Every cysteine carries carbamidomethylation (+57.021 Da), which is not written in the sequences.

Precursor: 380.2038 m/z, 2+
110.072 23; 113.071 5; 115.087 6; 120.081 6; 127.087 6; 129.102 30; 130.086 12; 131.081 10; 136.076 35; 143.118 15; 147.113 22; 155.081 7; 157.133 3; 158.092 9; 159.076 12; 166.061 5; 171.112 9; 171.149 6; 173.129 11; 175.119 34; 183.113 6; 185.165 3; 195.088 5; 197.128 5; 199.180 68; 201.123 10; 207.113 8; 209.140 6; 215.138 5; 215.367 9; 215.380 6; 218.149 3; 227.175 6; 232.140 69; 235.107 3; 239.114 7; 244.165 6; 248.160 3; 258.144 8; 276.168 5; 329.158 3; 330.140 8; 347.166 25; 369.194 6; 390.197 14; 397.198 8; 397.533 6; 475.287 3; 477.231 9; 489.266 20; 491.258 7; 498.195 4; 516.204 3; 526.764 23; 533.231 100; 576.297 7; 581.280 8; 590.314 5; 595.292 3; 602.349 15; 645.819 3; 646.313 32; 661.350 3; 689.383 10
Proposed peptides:
1) IIGEN(deam)GR (prob. 35%)
2) LIGEN(deam)GR (prob. 35%)
3) LIDAGDR (prob. 20%)
Observed mass: 758.393 Da
Annotation for the first candidate: 143.118 = internal-IG-CO, 158.092 = y1-NH3, 171.112 = internal-IG, 175.119 = y1, 199.180 = a2, 227.175 = b2, 232.140 = y2, 329.158 = y3-H2O, 330.140 = y3-NH3, 347.166 = y3, 516.204 = y5-NH3, 533.231 = y5, 646.313 = y6

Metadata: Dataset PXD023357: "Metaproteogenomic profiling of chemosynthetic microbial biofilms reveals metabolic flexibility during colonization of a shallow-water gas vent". Experimental condition: organism: microbial mat metagenome (Epsilon- and Gammaproteobacteria); material: filamentous microbial biofilm; setting: shallow-water marine gas vent, about 3 m depth; extract: total protein, Laemmli buffer and urea, in-gel trypsin digest; method: label-free nanoLC-MS/MS, C18, Q Exactive HF, data-dependent acquisition. The proteins were cleaved with trypsin.